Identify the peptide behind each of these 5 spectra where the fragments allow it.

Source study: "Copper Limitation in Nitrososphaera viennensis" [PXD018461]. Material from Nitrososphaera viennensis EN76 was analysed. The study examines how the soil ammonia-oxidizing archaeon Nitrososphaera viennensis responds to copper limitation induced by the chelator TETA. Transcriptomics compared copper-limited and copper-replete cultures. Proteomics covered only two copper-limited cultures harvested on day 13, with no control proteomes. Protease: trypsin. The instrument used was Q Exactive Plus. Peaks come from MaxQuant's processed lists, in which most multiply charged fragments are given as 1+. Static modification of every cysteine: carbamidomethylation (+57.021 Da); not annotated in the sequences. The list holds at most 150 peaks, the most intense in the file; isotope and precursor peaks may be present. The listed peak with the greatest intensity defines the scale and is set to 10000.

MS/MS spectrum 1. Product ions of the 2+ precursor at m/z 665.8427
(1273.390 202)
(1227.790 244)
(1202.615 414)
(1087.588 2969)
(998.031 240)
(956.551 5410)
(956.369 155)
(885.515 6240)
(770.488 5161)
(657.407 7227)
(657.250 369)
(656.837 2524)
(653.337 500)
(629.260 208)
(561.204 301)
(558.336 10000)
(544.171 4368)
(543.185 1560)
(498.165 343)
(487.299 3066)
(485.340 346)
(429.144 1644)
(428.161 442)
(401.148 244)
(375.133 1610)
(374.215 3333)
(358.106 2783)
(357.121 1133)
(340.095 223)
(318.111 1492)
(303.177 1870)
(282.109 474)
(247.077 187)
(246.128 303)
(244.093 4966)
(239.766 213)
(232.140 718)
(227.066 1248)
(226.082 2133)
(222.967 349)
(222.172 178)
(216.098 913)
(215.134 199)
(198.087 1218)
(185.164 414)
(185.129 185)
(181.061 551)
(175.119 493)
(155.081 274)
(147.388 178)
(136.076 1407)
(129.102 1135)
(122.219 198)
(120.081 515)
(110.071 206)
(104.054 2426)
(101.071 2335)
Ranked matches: {"QDMADLVALAAGR": "99%"}
Calculated mass: 1329.6711 Da
Precursor mass error: -0.2 ppm
Matched intensity: 88%
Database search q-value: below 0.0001
Residues the ladder does not order: none
Peak annotations:
558.336	y6
657.407	y7
885.515	y9
956.551	y10
770.488	y8
244.093	b2
544.171	b5-17
374.215	y4
487.299	y5
1087.588	y11
358.106	b3-17
656.837	p-18(2+)
104.054	imm. M
101.071	a1
226.082	b2-18
303.177	y3
429.144	b4-17
375.133	b3
543.185	b5-18
318.111	internal-DMA
227.066	b2-17
357.121	b3-18
216.098	a2
232.140	y2
175.119	y1
428.161	b4-18
1202.615	y12
657.250	b6-17
247.077	internal-DM
185.129	internal-AL

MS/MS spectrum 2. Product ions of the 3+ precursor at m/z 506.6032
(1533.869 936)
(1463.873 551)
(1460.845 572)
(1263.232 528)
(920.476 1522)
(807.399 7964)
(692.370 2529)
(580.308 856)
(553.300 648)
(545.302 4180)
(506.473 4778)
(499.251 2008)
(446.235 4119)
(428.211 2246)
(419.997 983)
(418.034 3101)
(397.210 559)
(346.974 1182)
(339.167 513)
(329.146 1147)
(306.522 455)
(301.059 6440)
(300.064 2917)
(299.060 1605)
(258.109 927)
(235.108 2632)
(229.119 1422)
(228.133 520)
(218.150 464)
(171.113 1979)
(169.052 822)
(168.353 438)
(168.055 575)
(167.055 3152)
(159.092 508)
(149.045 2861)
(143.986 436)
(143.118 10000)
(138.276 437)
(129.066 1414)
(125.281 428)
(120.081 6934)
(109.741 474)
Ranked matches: {"GLGAEAVIDFVNNAK": "99%"}
Calculated mass: 1516.7886 Da
Precursor mass error: -0.5 ppm
Matched intensity: 57%
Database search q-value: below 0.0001
Residues the ladder does not order: G1-L2, A4-E5, A14-K15
Peak annotations:
143.118	a2
807.399	y7
120.081	imm. F
545.302	y5
446.235	y4
692.370	y6
428.211	b5
499.251	b6
171.113	b2
920.476	y8
229.119	internal-ID
129.066	internal-GA
329.146	internal-GAEA
258.109	internal-GAE
580.308	b7-18
228.133	b3
218.150	y2

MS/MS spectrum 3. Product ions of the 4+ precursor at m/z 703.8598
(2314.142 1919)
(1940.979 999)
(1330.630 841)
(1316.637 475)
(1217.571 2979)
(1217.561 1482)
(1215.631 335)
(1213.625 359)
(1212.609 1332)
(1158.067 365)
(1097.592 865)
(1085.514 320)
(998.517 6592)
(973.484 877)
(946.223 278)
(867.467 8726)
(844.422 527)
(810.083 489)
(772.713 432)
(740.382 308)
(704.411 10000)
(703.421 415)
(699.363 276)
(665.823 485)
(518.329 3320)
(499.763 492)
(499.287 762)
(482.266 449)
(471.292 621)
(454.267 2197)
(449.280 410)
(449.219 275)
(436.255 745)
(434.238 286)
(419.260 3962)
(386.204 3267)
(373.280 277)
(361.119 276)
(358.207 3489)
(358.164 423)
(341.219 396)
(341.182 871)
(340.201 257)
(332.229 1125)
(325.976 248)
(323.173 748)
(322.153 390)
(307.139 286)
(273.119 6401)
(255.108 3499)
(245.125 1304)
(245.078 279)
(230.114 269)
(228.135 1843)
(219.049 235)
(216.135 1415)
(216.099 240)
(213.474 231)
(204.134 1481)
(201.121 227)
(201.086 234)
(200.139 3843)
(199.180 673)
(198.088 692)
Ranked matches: {"GTNLLGSTQGTKAELEDVMYWVSKGK": "90%"}
Calculated mass: 2811.4113 Da
Precursor mass error: -0.4 ppm
Matched intensity: 69%
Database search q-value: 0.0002
Residues the ladder does not order: G1-N3, G6-Q9, G10-E16, Y20-W21, G25-K26
Peak annotations:
867.467	y7
998.517	y8
273.119	b3
419.260	y4
200.139	internal-KA
255.108	b3-18
358.207	a4
518.329	y5
386.204	b4
2314.142	y21
228.135	internal-NL
204.134	y2
216.135	internal-SK
1212.609	y10
245.125	a3
332.229	y3
1940.979	y17
973.484	b19(2+)
1097.592	y9
499.287	b5
198.088	internal-TN-18
471.292	a5
499.763	y8(2+)
482.266	b5-17
358.164	internal-LED
341.219	internal-NLL
434.238	y7(2+)
245.078	internal-ED
699.363	p-18(4+)
449.219	internal-YWV
230.114	internal-TQ
216.099	internal-TN
201.086	internal-AE

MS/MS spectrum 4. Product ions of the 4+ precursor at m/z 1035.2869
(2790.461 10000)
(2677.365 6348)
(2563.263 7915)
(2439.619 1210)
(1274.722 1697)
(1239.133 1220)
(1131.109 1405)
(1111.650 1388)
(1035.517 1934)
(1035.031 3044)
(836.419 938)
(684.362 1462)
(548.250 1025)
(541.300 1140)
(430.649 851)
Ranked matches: {"TMFSVLELGVDGVILSTDSEDEVEKAGQQLSTVRFPIK": "60%"}
Peak annotations:
2790.461	y25
2677.365	y24
1131.109	y20(2+)
1239.133	y22(2+)
548.250	b5-18

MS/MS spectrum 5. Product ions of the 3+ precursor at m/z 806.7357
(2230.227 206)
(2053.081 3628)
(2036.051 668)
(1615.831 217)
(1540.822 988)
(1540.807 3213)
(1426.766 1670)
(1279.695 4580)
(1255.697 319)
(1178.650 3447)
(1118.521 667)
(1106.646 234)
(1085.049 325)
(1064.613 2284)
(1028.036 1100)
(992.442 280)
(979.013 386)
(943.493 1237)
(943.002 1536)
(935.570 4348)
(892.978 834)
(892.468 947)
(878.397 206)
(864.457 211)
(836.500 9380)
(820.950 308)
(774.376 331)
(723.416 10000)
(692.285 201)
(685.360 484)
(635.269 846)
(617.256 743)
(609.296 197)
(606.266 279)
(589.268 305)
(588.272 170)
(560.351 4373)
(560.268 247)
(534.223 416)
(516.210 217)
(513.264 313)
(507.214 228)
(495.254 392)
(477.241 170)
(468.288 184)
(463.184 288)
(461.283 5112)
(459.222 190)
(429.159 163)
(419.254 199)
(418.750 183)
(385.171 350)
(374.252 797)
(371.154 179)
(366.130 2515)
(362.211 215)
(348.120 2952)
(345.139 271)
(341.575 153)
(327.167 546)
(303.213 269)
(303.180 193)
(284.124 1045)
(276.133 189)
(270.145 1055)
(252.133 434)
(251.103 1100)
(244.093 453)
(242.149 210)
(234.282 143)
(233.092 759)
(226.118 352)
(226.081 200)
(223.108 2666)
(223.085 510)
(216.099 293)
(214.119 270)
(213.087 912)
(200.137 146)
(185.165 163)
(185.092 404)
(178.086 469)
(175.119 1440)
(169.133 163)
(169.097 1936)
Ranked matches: {"YSDPATGSVNFTNEVIYVSAKR": "99%"}
Calculated mass: 2417.1863 Da
Precursor mass error: -0.4 ppm
Matched intensity: 86%
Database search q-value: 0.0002
Residues the ladder does not order: Y1-S2, S8-V9
Peak annotations:
723.416	y6
836.500	y7
461.283	y4
1279.695	y11
560.351	y5
935.570	y8
2053.081	y19
1178.650	y10
1540.807	y13
348.120	b3-18
223.108	a2
366.130	b3
1064.613	y9
169.097	internal-PA
1426.766	y12
943.002	y17(2+)
175.119	y1
251.103	b2
270.145	internal-PAT
284.124	internal-DPA
892.468	y16(2+)
213.087	internal-DP
635.269	b6
374.252	y3
233.092	b2-18
617.256	b6-18
2036.051	y19-17
327.167	internal-PATG
244.093	internal-NE
252.133	internal-PAT-18
534.223	b5
185.092	internal-DP-28
385.171	internal-DPAT
513.264	internal-PATGSV
216.099	internal-TN
463.184	b4
992.442	b10
345.139	internal-TNE
214.119	internal-VN
303.213	y2
516.210	b5-18
362.211	y6(2+)
878.397	b9
692.285	b7
226.081	internal-NE-18
468.288	y8(2+)
418.750	y7(2+)
371.154	internal-SDPA
200.137	internal-AK